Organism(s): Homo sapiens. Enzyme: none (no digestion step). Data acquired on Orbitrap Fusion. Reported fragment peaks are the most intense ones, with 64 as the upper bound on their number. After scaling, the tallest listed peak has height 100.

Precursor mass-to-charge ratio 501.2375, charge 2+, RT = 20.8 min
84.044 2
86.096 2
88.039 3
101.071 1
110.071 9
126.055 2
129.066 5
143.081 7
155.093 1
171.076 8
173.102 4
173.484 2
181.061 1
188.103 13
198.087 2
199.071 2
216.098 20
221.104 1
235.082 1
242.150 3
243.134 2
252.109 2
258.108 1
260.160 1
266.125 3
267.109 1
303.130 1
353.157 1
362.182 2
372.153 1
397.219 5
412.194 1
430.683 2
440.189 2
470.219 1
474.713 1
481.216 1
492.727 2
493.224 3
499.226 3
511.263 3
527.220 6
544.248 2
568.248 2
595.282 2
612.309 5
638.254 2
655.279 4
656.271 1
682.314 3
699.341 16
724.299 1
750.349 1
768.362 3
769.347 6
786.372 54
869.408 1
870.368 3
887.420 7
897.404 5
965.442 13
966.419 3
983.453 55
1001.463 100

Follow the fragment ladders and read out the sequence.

Precursor (2+) at m/z 501.2375: neutral mass 1000.460 Da.

From the C-terminus, the y series, with water plus one proton (19.018) as its origin:
y2 260.160: +241.142 = a gap that could be L/I + Q
y3 397.219: +137.059 = H
y4 511.263: +114.044 = N
y5 612.309: +101.046 = T
y6 699.341: +87.032 = S
y7 786.372: +87.031 = S
y8 887.420: +101.048 = T
MH+ exceeds the last y ion by 114.05, corresponding to N

From the N-terminus, the b series, with one proton (1.007) as its origin:
b2 216.098: +215.091 = a gap that could be N + T, or Q + S
b3 303.130: +87.032 = S
b ion 870.368: +567.238 = a stretch that the mass alone does not identify
Whole peptide (MH+, less water) minus the last b ion: 113.09 = L/I

Between the cleavages of b 870.368 and y 260.160, by the precursor mass: 128.05 = Q

With a calculated mass of 1000.457 Da, NTSSTNHQL is the matched peptide. The steps do not tell L from I, so the letters chosen there are not shown by the ladders.

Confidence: 99%
Annotation: immonium Q-NH3 at 84.044, immonium L/I at 86.096, immonium Q at 101.071, immonium H at 110.071, a2 at 188.103, b2-H2O at 198.087, b2-NH3 at 199.071, b2 at 216.098, y2-H2O at 242.150, y2-NH3 at 243.134, y2 at 260.160, b3 at 303.130, internal-TNH at 353.157, b4-H2O at 372.153, y3 at 397.219, internal-STNH at 440.189, internal-TNHQ at 481.216, parent-NH3^2 at 492.727, y4 at 511.263, y5-NH3 at 595.282, y5 at 612.309, y6-NH3 at 682.314, y6 at 699.341, b7-H2O at 724.299, y7-H2O at 768.362, y7-NH3 at 769.347, y7 at 786.372, y8-H2O at 869.408, b8 at 870.368, y8 at 887.420, parent at 1001.463